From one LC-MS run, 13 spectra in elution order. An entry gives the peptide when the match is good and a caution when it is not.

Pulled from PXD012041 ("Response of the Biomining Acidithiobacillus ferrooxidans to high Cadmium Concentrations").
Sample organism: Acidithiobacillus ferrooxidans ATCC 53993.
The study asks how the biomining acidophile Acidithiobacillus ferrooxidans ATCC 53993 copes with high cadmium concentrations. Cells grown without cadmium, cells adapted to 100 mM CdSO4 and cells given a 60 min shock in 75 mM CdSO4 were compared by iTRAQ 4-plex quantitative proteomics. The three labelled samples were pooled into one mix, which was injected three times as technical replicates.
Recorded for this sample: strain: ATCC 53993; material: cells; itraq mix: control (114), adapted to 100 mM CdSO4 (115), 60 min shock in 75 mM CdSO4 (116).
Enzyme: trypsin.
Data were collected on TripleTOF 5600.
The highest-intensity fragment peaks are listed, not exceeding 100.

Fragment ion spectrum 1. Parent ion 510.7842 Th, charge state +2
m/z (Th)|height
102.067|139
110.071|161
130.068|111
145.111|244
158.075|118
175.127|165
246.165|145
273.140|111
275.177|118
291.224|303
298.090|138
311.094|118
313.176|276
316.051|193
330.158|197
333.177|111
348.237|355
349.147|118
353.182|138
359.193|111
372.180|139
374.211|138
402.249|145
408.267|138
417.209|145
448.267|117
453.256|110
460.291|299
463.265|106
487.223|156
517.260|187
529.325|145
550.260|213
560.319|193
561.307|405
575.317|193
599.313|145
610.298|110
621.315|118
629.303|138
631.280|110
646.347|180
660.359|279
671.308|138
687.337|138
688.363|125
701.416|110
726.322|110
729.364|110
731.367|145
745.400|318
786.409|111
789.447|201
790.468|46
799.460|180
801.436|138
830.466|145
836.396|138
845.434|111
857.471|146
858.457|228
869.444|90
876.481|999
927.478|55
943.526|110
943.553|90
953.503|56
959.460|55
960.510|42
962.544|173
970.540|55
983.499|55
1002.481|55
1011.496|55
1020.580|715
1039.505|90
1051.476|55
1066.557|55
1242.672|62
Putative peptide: [+144.1021]-STLDVVSR
Certainty: 0.55
Alternatives: another sequence or form (0.45)
Neutral mass: 1019.554 Da
Matched peaks: 145.111 [cleaved tag], 460.291 [y4], 561.307 [b4], 575.317 [y5], 660.359 [b5], 789.447 [y7], 1020.580 [p]

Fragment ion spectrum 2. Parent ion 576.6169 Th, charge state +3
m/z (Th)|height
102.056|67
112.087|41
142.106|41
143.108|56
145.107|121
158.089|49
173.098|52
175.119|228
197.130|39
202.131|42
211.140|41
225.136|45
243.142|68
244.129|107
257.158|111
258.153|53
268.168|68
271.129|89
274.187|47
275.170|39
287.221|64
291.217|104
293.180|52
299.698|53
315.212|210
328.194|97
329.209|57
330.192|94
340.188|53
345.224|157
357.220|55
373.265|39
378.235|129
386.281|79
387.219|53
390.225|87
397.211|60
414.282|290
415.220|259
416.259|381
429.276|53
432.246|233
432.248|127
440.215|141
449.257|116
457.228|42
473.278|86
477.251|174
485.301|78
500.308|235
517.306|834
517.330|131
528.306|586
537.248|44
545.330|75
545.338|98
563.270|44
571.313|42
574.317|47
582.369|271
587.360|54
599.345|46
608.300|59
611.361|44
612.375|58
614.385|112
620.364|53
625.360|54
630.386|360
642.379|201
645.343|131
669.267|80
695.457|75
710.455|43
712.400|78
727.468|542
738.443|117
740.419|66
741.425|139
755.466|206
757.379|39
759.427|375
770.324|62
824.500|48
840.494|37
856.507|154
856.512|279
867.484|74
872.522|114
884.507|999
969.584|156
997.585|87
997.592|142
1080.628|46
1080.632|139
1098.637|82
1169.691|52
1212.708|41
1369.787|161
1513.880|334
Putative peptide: [+144.1021]-NAFPAISITGGDC[+45.9877]K[+144.1021]
Certainty: 0.25
Alternatives: another sequence or form (0.75)
Neutral mass: 1726.829 Da
Matched peaks: 274.187 [y1-NH3], 291.217 [y1], 330.192 [b2], 440.215 [y2], 449.257 [a3], 477.251 [b3], 574.317 [b4], 645.343 [b5], 740.419 [b6-H2O], 741.425 [b6-NH3], 770.324 [y6]

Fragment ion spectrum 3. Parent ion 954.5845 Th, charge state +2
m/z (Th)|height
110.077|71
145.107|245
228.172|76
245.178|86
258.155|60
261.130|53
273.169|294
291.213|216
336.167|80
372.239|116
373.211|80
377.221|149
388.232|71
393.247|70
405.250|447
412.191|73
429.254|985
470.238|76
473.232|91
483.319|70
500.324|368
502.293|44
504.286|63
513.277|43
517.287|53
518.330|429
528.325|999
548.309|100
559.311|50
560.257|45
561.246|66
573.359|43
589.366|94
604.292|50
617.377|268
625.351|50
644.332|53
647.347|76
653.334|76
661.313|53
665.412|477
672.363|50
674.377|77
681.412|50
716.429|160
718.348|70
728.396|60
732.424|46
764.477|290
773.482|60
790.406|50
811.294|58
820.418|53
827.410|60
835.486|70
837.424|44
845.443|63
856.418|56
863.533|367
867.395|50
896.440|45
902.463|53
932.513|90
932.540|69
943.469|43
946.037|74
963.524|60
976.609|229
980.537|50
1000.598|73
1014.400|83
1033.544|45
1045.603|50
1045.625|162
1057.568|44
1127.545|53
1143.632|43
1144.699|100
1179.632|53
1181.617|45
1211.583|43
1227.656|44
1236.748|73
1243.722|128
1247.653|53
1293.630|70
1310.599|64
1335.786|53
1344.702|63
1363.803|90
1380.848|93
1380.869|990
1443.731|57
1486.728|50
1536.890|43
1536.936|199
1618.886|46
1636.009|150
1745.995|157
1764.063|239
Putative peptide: unidentified
Neutral mass: 1907.154 Da

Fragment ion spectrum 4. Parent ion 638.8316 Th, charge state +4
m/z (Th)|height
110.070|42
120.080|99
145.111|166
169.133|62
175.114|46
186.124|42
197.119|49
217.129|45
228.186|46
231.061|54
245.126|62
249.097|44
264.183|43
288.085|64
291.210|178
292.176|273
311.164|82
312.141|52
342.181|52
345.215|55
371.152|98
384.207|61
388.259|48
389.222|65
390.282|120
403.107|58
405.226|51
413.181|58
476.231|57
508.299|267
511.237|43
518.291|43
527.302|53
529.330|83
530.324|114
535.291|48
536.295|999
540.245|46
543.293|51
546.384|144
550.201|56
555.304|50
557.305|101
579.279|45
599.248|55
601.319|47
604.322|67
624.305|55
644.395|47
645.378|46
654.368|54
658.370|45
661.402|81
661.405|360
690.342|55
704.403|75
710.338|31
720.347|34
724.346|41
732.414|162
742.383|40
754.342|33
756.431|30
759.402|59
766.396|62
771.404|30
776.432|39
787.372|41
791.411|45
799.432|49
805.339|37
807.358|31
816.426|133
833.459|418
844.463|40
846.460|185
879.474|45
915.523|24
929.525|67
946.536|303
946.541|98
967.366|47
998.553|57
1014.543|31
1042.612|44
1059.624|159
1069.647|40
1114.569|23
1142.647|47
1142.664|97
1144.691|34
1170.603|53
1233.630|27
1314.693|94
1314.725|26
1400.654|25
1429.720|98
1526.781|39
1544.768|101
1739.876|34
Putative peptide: not identified
Neutral mass: 2551.297 Da

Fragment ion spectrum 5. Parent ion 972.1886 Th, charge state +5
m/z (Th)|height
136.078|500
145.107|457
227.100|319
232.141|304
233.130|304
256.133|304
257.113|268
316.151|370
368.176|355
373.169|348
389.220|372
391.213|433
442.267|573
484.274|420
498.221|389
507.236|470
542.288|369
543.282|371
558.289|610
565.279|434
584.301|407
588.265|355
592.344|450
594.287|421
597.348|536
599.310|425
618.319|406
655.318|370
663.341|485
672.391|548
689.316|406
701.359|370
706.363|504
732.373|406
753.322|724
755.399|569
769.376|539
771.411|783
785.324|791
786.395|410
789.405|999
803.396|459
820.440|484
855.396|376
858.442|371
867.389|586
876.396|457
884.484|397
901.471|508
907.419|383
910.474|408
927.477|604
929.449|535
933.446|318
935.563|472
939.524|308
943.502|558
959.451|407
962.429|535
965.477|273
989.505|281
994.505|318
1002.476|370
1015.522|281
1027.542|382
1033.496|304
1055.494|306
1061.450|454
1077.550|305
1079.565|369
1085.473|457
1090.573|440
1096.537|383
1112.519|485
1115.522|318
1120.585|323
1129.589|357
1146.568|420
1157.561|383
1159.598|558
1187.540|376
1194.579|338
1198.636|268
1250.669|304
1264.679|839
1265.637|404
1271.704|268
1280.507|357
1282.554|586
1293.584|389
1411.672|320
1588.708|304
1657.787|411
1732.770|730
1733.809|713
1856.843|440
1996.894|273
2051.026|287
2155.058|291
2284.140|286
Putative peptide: unknown
Neutral mass: 4855.907 Da

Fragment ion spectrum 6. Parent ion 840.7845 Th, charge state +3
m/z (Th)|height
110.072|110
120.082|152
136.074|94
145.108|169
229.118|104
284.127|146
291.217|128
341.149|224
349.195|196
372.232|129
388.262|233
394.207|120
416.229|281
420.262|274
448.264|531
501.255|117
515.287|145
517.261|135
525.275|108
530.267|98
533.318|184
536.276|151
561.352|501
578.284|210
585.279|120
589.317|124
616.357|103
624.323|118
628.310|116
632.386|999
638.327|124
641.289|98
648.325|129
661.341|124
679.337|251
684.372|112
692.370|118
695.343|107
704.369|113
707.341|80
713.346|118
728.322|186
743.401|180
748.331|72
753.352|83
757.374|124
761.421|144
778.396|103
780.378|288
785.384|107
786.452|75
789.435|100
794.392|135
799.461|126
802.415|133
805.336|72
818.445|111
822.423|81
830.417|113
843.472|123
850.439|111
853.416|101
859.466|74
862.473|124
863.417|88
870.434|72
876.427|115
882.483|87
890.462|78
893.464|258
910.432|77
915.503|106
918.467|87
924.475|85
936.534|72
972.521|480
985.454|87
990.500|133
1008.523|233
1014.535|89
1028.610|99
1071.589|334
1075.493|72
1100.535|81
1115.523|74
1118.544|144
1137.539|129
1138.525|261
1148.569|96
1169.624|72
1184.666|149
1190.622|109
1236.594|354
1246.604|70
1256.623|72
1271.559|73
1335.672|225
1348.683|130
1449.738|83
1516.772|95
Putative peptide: not identified
Neutral mass: 2519.332 Da

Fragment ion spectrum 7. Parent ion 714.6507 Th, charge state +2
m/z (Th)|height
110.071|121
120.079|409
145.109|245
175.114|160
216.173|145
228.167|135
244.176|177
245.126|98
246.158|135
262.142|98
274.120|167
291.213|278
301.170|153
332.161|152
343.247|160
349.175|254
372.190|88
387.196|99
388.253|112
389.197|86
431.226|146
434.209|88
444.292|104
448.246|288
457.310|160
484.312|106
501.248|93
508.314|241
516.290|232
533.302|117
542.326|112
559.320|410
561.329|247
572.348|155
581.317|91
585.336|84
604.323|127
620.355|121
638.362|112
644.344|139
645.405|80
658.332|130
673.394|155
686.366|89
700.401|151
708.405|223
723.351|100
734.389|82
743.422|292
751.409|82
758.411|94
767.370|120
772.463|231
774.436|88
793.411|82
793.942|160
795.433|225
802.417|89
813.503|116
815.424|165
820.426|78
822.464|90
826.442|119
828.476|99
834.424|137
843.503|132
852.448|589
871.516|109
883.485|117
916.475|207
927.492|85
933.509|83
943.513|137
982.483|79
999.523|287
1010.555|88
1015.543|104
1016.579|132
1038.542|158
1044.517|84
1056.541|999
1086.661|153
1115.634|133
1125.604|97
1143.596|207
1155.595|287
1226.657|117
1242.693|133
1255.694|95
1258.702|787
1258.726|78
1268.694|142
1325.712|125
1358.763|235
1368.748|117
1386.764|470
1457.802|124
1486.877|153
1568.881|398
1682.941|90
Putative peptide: no peptide assigned
Neutral mass: 1427.287 Da

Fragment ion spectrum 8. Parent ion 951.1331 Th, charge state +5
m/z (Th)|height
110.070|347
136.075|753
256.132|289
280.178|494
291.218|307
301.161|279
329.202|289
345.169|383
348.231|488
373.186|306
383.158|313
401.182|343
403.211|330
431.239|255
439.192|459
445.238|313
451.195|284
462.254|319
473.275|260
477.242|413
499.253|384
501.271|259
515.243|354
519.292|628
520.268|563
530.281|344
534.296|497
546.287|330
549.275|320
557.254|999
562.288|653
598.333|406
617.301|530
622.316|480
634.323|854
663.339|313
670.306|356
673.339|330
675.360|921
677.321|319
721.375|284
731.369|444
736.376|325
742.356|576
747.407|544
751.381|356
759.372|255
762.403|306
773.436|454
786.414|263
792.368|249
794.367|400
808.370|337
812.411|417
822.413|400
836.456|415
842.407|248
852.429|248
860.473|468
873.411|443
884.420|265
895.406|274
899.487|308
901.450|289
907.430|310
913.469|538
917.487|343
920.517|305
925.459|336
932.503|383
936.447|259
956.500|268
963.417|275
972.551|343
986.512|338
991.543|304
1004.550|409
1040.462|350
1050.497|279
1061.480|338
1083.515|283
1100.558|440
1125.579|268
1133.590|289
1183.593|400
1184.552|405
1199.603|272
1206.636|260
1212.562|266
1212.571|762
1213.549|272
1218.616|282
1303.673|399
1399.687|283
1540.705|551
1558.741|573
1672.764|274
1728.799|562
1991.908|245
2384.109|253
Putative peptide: unidentified
Neutral mass: 4750.629 Da

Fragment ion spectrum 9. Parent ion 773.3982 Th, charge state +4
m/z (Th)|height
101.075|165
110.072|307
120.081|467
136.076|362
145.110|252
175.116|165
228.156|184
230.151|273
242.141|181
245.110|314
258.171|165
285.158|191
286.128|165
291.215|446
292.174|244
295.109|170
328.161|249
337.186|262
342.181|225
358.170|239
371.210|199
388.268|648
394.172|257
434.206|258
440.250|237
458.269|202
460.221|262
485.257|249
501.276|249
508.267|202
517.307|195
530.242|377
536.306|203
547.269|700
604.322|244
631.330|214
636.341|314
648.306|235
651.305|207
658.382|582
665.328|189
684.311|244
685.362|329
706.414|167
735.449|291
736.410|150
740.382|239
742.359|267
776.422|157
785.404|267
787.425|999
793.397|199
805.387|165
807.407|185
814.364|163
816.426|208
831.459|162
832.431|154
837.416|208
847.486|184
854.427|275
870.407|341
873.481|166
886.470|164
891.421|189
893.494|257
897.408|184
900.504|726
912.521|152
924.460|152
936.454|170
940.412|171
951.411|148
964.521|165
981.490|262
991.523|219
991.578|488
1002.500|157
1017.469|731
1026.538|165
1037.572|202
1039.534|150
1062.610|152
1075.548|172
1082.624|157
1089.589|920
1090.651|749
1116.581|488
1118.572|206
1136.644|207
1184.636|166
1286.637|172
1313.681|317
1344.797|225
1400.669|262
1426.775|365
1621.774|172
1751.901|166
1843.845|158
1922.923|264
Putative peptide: [+144.1021]-IGTELELFSIQEDAGGGLVFWHPMGSR
Certainty: 0.90
Alternatives: none
Modified residues: an iTRAQ 4-plex tag on the N-terminus
Matched intensity: 28%
Neutral mass: 3089.564 Da
Matched peaks: 110.072 [immonium H], 120.081 [immonium F], 175.116 [y1], 388.268 [a3], 485.257 [internal ELEL], 530.242 [y5-NH3], 547.269 [y5], 658.382 [b5], 684.311 [y6], 787.425 [b6], 870.407 [y7], 900.504 [b7], 1017.469 [y8], 1116.581 [b9-H2O], 1286.637 [y11], 1400.669 [y13], 1843.845 [y17]

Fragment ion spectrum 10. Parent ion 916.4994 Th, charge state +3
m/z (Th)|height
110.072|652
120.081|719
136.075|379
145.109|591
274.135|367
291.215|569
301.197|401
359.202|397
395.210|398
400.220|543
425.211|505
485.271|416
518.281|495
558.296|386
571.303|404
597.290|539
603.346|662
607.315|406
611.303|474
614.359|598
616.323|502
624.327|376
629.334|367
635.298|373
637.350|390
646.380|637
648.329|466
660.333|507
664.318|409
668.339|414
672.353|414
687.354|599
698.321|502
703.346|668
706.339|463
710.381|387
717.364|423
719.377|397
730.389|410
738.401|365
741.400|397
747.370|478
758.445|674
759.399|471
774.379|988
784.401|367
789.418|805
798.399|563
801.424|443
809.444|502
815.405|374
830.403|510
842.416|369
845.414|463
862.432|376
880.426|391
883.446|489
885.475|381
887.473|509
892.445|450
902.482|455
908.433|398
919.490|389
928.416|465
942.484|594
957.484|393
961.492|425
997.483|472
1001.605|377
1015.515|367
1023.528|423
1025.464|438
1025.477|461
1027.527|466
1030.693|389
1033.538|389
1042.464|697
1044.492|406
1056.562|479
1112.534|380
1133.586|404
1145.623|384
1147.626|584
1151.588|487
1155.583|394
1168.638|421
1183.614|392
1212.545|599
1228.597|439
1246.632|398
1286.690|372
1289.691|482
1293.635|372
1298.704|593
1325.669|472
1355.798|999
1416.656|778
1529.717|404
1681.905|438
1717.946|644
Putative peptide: no confident match
Neutral mass: 2746.476 Da

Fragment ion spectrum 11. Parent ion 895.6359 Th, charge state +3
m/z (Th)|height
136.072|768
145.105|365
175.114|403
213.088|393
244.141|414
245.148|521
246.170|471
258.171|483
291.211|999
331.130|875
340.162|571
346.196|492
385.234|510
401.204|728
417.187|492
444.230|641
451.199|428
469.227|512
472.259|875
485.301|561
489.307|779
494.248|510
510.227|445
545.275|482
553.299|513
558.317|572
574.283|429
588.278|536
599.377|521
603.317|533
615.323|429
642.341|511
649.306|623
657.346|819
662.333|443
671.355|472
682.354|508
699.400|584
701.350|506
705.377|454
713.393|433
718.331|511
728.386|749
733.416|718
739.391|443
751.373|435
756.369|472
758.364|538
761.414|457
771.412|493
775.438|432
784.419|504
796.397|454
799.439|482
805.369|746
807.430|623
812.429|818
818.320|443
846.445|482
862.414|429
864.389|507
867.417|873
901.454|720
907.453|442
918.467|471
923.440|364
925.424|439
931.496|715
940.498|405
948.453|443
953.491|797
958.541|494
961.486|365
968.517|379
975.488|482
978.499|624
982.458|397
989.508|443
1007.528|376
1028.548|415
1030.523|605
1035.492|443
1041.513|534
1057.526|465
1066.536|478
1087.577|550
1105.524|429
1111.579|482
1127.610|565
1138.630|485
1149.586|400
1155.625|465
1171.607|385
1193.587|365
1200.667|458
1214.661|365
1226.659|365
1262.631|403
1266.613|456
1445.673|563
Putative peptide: no confident match
Neutral mass: 2683.886 Da

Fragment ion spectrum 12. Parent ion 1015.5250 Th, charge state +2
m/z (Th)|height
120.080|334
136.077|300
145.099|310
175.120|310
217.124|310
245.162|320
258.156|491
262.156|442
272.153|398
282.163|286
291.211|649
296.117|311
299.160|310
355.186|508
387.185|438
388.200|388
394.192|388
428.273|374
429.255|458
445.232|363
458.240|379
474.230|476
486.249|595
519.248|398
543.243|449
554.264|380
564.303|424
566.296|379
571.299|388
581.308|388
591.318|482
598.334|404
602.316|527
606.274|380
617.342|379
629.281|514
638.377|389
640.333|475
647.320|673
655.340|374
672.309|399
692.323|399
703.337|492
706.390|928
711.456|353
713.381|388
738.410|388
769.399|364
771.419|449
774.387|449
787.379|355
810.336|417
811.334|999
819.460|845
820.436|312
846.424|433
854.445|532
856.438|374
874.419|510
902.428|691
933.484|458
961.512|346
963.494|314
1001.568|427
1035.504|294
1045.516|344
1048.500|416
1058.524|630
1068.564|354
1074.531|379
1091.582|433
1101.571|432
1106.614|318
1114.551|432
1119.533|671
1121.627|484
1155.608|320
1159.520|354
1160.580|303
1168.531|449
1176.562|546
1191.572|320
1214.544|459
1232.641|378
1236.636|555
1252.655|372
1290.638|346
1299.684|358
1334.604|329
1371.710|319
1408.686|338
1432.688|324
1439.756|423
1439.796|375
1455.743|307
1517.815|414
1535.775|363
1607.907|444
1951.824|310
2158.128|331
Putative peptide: unassigned
Neutral mass: 2029.035 Da

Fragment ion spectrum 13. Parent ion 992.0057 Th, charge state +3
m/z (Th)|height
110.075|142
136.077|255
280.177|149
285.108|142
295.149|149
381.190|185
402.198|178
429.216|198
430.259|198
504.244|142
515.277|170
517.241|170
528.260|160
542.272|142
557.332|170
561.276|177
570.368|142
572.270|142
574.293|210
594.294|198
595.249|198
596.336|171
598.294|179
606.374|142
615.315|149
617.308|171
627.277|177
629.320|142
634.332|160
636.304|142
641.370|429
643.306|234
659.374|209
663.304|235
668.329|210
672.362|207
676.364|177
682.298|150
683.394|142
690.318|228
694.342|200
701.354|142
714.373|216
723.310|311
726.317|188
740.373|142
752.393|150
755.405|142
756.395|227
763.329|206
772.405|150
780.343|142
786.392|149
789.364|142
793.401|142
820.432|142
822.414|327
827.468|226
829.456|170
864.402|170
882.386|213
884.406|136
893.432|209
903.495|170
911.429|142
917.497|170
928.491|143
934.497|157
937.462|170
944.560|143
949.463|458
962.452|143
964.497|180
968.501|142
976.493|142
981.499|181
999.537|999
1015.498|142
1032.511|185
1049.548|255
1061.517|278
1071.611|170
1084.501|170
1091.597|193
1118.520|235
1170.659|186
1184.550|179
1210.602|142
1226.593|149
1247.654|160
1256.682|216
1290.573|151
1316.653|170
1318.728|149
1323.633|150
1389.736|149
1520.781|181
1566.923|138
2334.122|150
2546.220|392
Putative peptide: no reliable match
Neutral mass: 2972.995 Da